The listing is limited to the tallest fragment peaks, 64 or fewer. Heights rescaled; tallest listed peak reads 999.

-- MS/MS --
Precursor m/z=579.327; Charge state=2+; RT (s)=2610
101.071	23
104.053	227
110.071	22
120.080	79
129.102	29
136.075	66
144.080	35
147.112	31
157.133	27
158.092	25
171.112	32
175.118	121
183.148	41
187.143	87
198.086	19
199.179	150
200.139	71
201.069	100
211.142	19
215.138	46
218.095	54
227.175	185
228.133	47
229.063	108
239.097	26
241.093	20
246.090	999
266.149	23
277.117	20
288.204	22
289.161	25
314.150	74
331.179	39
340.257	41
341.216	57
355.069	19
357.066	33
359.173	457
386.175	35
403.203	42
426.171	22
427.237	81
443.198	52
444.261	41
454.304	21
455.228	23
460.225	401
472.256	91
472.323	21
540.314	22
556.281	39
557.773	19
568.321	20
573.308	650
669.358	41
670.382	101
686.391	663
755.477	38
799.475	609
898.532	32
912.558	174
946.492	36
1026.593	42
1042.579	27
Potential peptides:
* MNILIIGNGGR - 99%
Mods: none
Chemical formula: C49H88N16O14S
Neutral mass: 1156.639 Da
Identified fragments: y1 at 175.12, y3 at 289.16, y4 at 403.20, y5 at 460.23, y6 at 573.31, y7 at 686.39, y8 at 799.48, y9 at 912.56, y10 at 1026.59, b2 at 246.09, b3 at 359.17, b4 at 472.26, y1-NH3 at 158.09, y4-NH3 at 386.18, y5-NH3 at 443.20, y6-NH3 at 556.28, y7-NH3 at 669.36, b2-NH3 at 229.06, b4-NH3 at 455.23, a2 at 218.10, a3 at 331.18, a4 at 444.26, internal IG at 171.11, internal IL-CO at 199.18, internal NI-CO at 200.14, internal IL at 227.18, internal NI at 228.13, internal ILI at 340.26, internal NIL at 341.22, imm M at 104.05

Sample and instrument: Proteolysis: trypsin. Run on Q Exactive HF.